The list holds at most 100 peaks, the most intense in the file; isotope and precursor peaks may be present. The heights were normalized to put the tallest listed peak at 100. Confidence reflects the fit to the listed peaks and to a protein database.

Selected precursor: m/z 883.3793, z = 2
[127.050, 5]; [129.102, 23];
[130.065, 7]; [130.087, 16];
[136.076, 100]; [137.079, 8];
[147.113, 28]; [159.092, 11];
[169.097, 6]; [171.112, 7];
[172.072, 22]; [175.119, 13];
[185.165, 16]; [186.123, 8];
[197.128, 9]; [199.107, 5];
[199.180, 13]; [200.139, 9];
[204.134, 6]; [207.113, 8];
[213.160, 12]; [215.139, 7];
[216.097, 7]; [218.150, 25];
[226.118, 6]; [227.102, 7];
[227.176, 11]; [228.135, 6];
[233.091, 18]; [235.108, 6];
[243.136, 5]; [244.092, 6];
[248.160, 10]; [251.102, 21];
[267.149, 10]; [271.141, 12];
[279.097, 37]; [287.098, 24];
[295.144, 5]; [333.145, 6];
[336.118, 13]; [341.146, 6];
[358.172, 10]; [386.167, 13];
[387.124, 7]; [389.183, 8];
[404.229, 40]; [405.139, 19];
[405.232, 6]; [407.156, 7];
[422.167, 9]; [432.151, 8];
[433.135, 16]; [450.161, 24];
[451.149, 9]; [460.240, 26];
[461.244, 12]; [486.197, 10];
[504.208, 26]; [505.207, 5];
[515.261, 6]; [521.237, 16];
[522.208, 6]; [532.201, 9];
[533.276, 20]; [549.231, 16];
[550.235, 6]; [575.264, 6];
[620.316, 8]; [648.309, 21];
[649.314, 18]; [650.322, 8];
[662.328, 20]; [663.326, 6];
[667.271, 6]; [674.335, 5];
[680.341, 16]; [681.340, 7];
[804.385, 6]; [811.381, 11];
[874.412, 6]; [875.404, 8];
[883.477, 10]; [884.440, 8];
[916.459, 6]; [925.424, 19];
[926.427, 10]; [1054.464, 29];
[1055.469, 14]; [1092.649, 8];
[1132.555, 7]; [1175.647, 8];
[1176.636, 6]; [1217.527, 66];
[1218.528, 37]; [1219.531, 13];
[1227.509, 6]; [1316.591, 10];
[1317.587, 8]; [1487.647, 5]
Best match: YDGNVYENMFEWAK
Match probability: 0.99
Calculated mass: 1764.7454 Da
Matched intensity: 62%
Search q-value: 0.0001
Species: Taeniopygia guttata
Neutral mass: 1764.744 Da
Order not fixed by the main ion series: Y1-D2
Fragment annotation: 129.102 is y1-H2O | 130.087 is y1-NH3 | 136.076 is imm. Y | 137.079 is imm. Y isotope | 147.113 is y1 | 159.092 is imm. W | 172.072 is int GN | 200.139 is y2-H2O | 216.097 is int EN-CO | 218.150 is y2 | 244.092 is int EN | 251.102 is a2 | 271.141 is int GNV | 279.097 is b2 | 287.098 is int DGN | 336.118 is b3 | 386.167 is int DGNV | 404.229 is y3 | 405.232 is y3 isotope | 407.156 is int YEN | 422.167 is a4 | 432.151 is b4-H2O | 433.135 is b4-NH3 | 450.161 is b4 | 515.261 is y4-H2O | 521.237 is a5 | 532.201 is b5-NH3 | 533.276 is y4 | 549.231 is b5 | 550.235 is b5 isotope | 662.328 is y5-H2O | 663.326 is y5-H2O isotope | 680.341 is y5 | 681.340 is y5 isotope | 811.381 is y6 | 925.424 is y7 | 926.427 is y7 isotope | 1054.464 is y8 | 1055.469 is y8 isotope | 1217.527 is y9 | 1218.528 is y9 isotope | 1219.531 is y9 2nd isotope | 1316.591 is y10 | 1317.587 is y10 isotope | 1487.647 is y12

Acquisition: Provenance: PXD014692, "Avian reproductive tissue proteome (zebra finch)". The sample analysed here came from Taeniopygia guttata. The study characterises the germline-restricted chromosome (GRC) of the zebra finch and tests whether GRC-linked gene paralogs are translated. Testes from seven males and ovaries from two females were analysed by gel-fractionated shotgun proteomics, searching for peptides specific to GRC-linked versus autosomal paralogs. Experimental condition: run type: fraction series; extract: RIPA buffer protein extract, SDS-PAGE in-gel tryptic digest. The enzyme used for digestion was trypsin. MS instrument: Q Exactive | fragmentation: HCD.